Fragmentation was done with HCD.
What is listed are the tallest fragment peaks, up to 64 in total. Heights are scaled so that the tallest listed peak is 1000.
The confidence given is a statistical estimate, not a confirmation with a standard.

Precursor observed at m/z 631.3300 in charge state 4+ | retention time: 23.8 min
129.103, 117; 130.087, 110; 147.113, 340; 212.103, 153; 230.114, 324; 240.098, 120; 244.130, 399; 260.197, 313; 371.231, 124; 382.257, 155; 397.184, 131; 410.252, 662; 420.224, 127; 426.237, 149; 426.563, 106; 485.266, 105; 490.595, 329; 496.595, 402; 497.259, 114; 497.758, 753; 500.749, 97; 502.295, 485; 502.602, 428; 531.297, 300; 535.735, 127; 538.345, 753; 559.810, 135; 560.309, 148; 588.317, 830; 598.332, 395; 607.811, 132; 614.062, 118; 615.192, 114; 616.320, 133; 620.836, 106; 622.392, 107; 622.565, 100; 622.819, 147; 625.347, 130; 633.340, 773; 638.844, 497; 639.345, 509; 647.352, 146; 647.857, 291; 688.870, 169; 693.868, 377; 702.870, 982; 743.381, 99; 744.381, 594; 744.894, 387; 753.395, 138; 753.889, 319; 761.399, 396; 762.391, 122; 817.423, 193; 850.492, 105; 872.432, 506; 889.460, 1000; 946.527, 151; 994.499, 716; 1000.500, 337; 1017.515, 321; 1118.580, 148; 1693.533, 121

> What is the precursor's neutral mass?
Result 2521.291 Da; calc: (m/z − 1.00728) × 4.

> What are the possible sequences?
RGPVKPTGGPGGGGTQTQQQMNQLK - firm

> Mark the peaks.
y1-H2O	129.10
y1-NH3	130.09
y1	147.11
int GGP	212.10
int TQ	230.11
y2	260.20
y3-NH3	371.23
a4	382.26
b4	410.25
b15³⁺	426.24
y4-NH3	485.27
y8-NH3²⁺	500.75
y4	502.30
b17³⁺	502.60
b12²⁺	531.30
b5	538.35
b13²⁺	559.81
b13²⁺ iso1	560.31
b14²⁺	588.32
y5-NH3	616.32
y5	633.34
b15²⁺	638.84
b15²⁺ iso1	639.35
b16-H2O²⁺	693.87
b16²⁺	702.87
y6-NH3	744.38
b17-NH3²⁺	744.89
b17²⁺	753.40
y6	761.40
b18²⁺	817.42
b9	850.49
y7-NH3	872.43
y7	889.46
y8-NH3	1000.50
y8	1017.52
y9	1118.58

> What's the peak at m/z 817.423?
m/z 817.423 is identified as b18²⁺, representing the first 18 residues (RGPVKPTGGPGGGGTQTQ), charge 2+.